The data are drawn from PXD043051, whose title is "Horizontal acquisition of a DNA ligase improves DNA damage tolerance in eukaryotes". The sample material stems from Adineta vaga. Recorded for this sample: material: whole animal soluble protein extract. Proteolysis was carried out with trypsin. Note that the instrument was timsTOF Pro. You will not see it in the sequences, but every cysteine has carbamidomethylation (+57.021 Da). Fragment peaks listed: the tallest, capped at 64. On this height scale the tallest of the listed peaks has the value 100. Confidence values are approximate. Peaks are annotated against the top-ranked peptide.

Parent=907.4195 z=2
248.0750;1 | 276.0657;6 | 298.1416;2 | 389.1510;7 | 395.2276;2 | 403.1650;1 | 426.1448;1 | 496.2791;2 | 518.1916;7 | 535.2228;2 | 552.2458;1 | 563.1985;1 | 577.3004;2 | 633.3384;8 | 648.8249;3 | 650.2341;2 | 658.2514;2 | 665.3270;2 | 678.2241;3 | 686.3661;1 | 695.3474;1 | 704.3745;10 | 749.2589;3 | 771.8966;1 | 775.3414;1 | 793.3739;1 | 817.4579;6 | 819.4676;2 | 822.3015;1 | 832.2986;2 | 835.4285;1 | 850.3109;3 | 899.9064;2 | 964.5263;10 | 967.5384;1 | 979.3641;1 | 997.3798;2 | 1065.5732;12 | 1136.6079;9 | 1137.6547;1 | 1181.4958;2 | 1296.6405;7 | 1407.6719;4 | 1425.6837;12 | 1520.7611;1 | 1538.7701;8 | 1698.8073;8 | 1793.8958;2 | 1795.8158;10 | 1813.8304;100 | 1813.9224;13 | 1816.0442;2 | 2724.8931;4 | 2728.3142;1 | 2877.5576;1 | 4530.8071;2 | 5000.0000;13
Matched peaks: y3 at 395.23 | y4 at 496.28 | y5 at 633.34 | y6 at 704.37 | y7 at 817.46 | y8 at 964.53 | y9 at 1065.57 | y10 at 1136.61 | y11 at 1296.64 | y11^2 at 648.82 | y12 at 1425.68 | y13 at 1538.77 | y14 at 1698.81 | b2 at 276.07 | b3 at 389.15 | b4 at 518.19 | b5 at 678.22 | b6 at 749.26 | b7 at 850.31 | b8 at 997.38 | b10 at 1181.50 | y6-H2O at 686.37 | y12-H2O at 1407.67 | y13-H2O at 1520.76 | b7-H2O at 832.30 | b8-H2O at 979.36 | precursor at 1813.83 | int. CIE at 403.17 | int. CIEC at 563.20
Top hit: DCIECATFLAHTFTK (0.99)
Modifications: only the fixed ones
Monoisotopic mass: 1812.8175 Da
Mass error: +3.8 ppm
Cleavages seen: 12 of 14
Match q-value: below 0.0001
Source protein: N-acetyltransferase domain-containing protein (IZO911_LOCUS25238, A0A819S3H2)
Observed mass: 1812.824 Da